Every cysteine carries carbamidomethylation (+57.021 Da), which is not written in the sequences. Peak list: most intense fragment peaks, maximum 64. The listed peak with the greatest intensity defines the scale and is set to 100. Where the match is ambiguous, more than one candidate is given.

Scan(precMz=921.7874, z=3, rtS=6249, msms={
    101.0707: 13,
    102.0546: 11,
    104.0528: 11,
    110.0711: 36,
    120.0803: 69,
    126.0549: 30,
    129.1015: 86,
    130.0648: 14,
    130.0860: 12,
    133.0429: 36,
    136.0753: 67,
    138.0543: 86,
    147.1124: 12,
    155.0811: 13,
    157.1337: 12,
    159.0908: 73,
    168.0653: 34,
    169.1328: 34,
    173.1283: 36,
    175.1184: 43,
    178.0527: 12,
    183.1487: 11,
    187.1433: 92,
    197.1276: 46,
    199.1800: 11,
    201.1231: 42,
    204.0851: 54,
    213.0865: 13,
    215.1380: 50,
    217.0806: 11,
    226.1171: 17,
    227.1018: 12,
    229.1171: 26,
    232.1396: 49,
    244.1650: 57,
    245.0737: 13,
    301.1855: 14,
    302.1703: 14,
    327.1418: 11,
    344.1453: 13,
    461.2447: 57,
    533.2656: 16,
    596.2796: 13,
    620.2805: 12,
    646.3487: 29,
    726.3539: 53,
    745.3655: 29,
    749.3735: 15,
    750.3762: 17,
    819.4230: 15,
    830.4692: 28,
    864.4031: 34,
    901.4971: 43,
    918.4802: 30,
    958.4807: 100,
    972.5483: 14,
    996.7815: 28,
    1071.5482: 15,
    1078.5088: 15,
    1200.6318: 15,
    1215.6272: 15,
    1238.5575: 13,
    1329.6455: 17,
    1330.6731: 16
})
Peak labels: 120.0803 [imm. F]; 232.1396 [y2]; 175.1184 [y1]; 901.4971 [y9]; 201.1231 [b2]; 133.0429 [imm. C(cam)]; 173.1283 [a2]; 918.4802 [b8]; 646.3487 [y6]; 830.4692 [y8]; 533.2656 [y5]; 1078.5088 [b9]; 819.4230 [b7]; 1215.6272 [y12]; 972.5483 [y10]; 1238.5575 [b10]; 104.0528 [imm. M]; 102.0546 [imm. E]
Peptide matches:
  TVRPFSMVCCPVNENAAALIVSDGR | very strong
Modified residues: only the fixed ones | Molecular formula: C116H191N35O37S3 | Error: +3.7 ppm | Matched intensity: 27% | Cleavages seen: 13 of 24 | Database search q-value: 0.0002 | Protein: WD repeat-containing protein 11 (Wdr11, Q8K1X1) | Residues: 355-379 | Residues whose order the peaks leave open: T1-V2, R3-M7, P11-N13, E14-N15, A18-L19, V21-D23

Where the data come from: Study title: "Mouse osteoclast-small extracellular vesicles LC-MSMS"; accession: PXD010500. The specimen is from Mus musculus. Proteomic profiling of small extracellular vesicles secreted by maturing osteoclasts differentiated from the mouse RAW264.7 cell line with RANKL and M-CSF. A single run of the vesicle fraction was analyzed to catalogue vesicle proteins. The sample: strain: RAW264.7; material: small extracellular vesicles from maturing osteoclasts; treatment: RANKL 100 ng/mL and M-CSF 10 ng/mL; medium: alpha-MEM with 10% FBS; extract: 100,000 g pellet, tryptic digest. The protease here was trypsin. Instrument = Q Exactive.